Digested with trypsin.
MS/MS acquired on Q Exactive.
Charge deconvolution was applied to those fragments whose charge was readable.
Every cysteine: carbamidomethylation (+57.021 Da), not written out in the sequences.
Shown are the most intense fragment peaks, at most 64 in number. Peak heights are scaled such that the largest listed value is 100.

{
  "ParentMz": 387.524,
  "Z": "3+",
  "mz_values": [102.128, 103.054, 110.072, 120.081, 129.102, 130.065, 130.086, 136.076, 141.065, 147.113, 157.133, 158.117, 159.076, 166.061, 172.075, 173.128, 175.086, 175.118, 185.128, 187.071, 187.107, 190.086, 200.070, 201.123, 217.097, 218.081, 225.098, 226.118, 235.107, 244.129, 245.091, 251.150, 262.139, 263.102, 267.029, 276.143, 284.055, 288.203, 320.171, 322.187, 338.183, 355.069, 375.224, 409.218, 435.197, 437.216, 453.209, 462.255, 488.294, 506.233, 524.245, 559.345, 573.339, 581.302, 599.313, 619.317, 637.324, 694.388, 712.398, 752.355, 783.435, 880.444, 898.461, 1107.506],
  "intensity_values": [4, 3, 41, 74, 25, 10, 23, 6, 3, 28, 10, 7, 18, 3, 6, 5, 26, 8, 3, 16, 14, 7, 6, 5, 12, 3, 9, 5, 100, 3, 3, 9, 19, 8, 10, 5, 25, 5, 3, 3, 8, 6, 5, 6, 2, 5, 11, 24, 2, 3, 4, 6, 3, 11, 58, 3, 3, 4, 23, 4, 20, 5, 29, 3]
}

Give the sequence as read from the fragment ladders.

Precursor m/z = 387.524, charge = 3+, neutral mass = 1159.550 Da.

y ladder, read from the C-terminal end, beginning with water plus a proton (19.018):
y1 147.113: +128.095 = K
y2 262.139: +115.026 = D
y3 375.224: +113.085 = L/I
y4 462.255: +87.031 = S
y5 599.313: +137.058 = H
y6 712.398: +113.085 = L/I
y7 783.435: +71.037 = A
y8 898.461: +115.026 = D
From the last y ion to the whole peptide (MH+): 262.10 = a gap that may be D + F, or M + M (this step gives no order)

From these steps alone: {262.10}DALHSLDK. Mass does not tell L from I, so L stands for either.

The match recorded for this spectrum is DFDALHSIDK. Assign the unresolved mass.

- DF: calculated 262.095, observed 262.10
Whole peptide: calculated 1159.551 Da, measured 1159.550.

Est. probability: 99%
Identified fragments:
110.072: imm(H)
120.081: imm(F)
129.102: y1-H2O
130.086: y1-NH3
147.113: y1
157.133: int. AL-CO
159.076: int. DA-CO
173.128: int. SI-CO
185.128: int. AL
187.071: int. DA
201.123: int. SI
225.098: int. HS
235.107: a2
244.129: y2-H2O
245.091: b2-H2O
251.150: int. LH
262.139: y2
263.102: b2
320.171: int. LHS-H2O
322.187: int. ALH
338.183: int. LHS
375.224: y3
409.218: int. ALHS
437.216: int. DALH
453.209: int. HSID
462.255: y4
581.302: y5-H2O
599.313: y5
694.388: y6-H2O
712.398: y6
783.435: y7
880.444: y8-H2O
898.461: y8